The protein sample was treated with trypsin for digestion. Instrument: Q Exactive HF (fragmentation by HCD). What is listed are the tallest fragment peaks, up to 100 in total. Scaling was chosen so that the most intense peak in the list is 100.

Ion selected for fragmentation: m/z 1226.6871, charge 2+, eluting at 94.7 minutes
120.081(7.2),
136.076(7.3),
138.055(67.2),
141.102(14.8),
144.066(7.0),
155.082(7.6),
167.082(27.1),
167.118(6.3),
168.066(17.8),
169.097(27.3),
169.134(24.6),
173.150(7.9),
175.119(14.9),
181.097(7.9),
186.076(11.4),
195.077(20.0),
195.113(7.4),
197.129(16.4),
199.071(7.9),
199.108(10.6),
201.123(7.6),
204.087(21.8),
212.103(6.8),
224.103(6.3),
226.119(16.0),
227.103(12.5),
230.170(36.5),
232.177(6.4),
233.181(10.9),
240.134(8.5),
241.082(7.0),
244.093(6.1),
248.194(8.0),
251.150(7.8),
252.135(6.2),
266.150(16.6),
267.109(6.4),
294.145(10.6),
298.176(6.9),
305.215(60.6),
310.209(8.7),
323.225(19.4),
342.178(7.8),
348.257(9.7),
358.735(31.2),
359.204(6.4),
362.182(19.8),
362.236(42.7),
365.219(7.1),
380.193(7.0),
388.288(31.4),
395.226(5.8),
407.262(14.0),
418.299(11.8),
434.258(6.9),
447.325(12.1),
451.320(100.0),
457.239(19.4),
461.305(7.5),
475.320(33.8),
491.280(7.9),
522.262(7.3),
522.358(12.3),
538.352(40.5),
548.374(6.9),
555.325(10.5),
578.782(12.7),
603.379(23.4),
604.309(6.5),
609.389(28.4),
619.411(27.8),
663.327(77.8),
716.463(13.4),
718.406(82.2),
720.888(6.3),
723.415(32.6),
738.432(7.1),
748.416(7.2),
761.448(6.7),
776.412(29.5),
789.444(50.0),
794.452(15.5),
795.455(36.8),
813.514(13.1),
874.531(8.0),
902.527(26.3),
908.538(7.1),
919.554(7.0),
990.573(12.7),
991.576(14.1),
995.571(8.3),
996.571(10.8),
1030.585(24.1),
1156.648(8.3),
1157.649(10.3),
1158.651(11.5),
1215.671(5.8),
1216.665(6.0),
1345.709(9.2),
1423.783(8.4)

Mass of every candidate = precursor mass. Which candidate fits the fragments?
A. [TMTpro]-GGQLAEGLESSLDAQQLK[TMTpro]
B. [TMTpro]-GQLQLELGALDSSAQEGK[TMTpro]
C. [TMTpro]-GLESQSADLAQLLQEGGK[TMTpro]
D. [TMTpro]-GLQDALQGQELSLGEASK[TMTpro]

Choose D, [TMTpro]-GLQDALQGQELSLGEASK[TMTpro]. Matched b and y fragment ions: 3 for A, 3 for B, 4 for C and 15 for D.

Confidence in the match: secure, 99%
Fragment ions: [(305.22, "whole tag"), (362.24, "b1"), (447.33, "a2"), (451.32, "y1"), (475.32, "b2"), (538.35, "y2"), (603.38, "b3"), (609.39, "y3"), (718.41, "b4"), (738.43, "y4"), (761.45, "a5"), (789.44, "b5"), (795.46, "y5"), (874.53, "a6"), (902.53, "b6"), (908.54, "y6"), (995.57, "y7"), (1030.59, "b7"), (1215.67, "b9"), (1216.67, "b9 iso1")]